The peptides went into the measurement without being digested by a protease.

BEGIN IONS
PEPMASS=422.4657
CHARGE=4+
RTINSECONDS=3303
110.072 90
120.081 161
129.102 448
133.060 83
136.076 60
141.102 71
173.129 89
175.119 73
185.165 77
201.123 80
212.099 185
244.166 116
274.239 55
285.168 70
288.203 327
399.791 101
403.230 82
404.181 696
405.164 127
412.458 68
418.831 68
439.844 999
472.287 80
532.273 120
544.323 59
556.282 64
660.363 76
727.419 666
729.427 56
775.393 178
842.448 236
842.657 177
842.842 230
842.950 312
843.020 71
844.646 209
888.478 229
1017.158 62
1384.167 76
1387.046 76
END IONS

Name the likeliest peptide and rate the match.
1) DQNRDGIIDKEDLR: 99%

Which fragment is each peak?
288.20 [y2]; 888.48 [y7]; 775.39 [y6]; 532.27 [y4]; 403.23 [y3]; 660.36 [y5]; 175.12 [y1]

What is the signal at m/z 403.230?
m/z 403.230 represents y3, namely the last 3 residues (DLR), charge 1+.

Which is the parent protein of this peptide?
Myosin regulatory light chain 11 (MYL11, Q96A32), residues 38 to 51.

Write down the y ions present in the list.
y1, y2, y3, y4, y5, y6 and y7.

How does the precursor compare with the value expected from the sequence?
The m/z calculates to 422.4656, so the error is +0.2 ppm.